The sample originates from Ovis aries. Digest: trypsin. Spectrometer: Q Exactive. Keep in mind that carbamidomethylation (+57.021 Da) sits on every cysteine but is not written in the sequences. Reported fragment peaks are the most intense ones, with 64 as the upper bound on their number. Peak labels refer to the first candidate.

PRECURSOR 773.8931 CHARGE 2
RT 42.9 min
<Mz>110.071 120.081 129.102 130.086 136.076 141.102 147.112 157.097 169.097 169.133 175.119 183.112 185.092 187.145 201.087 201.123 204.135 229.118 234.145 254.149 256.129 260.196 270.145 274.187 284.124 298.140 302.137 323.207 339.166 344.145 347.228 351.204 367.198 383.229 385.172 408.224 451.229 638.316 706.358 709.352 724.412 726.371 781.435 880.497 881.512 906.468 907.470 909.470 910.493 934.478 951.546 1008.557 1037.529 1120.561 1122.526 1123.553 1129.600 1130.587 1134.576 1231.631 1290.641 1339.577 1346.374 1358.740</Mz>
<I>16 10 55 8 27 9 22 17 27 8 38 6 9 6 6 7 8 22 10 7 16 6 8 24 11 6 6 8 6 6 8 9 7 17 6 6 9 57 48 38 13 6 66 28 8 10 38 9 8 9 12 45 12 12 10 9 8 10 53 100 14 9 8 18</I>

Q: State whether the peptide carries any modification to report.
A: Modifications to report: none.

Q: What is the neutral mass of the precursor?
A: 1545.772 Da, obtained as 2 × (m/z − 1.00728).

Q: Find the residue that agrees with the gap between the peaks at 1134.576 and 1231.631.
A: The two peaks differ by 97.055; this matches proline (P), residue mass 97.053.

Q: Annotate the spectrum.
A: 129.102 -> y1-H2O | 130.086 -> y1-NH3 | 136.076 -> Imm-Y | 147.112 -> y1 | 201.123 -> a2 | 229.118 -> b2 | 234.145 -> y2 | 256.129 -> int APS | 298.140 -> b3-H2O | 339.166 -> int SPPG | 638.316 -> b7 | 709.352 -> y7 | 909.470 -> b10 | 1037.529 -> y11 | 1134.576 -> y12 | 1231.631 -> y13

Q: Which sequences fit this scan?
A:
  LDSPPGASLAPSGYSK, 0.99
Probably mixed in: GEPGPVGAVGPAGAVGPR, 2+, precursor 772.91. Ions: 175.119 -> y1 | 284.124 -> b3 | 724.412 -> y8 | 781.435 -> y9 | 880.497 -> y10 | 1008.557 -> y12